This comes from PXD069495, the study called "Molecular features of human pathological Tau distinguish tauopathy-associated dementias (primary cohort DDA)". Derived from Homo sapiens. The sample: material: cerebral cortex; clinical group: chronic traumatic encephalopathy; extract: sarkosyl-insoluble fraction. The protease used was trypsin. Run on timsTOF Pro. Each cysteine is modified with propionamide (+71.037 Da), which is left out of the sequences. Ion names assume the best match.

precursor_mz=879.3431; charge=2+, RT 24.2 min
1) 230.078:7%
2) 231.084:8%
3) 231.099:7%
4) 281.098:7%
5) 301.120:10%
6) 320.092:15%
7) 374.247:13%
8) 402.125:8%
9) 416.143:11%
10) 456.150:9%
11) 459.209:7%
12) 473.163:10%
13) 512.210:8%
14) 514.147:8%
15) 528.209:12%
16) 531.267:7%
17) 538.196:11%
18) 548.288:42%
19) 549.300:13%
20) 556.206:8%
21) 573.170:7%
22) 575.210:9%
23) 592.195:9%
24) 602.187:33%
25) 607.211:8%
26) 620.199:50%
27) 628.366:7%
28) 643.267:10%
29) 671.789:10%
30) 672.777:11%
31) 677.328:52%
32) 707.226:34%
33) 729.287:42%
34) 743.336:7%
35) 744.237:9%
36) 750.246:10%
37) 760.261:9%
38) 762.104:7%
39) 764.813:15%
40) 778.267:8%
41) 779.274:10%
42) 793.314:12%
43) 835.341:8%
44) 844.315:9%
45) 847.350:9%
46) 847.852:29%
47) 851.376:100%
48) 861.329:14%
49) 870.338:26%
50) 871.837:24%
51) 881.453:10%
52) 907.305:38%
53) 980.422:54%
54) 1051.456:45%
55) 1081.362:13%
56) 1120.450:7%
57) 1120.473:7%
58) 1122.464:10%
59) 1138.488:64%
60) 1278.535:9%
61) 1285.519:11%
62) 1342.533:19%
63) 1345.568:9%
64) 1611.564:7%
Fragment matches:
230.078	b(3)
301.120	b(4)
320.092	internal DGM(+15.99)
374.247	y(3)
416.143	b(5)
473.163	b(6)
531.267	y(4)-NH3
548.288	y(4)
602.187	b(7)-H2O
620.199	b(7)
643.267	y(10)^2+
671.789	y(11)^2+
677.328	y(5)
707.226	b(8)
729.287	y(12)^2+
760.261	b(9)-H2O
764.813	y(13)^2+
778.267	b(9)
793.314	y(14)^2+
847.350	prec-CH4SO^2+
851.376	y(6)
870.338	prec-H2O^2+
907.305	b(10)
980.422	y(7)
1051.456	y(8)
1081.362	b(11)
1120.473	y(9)-H2O
1138.488	y(9)
1285.519	y(10)
1342.533	y(11)
1611.564	b(15)
Proposed peptides:
- DGGADGM(+15.99)SAECECNIK, probability 0.99
Mass error: +0.8 ppm
Explained intensity: 71%
Bonds covered: 13 of 15
Source protein: Desmoglein-1 (DSG1, Q02413)
Location: 243-258
Observed mass: 1756.672 Da
Order not fixed by the main ion series: D1-G2, N14-I15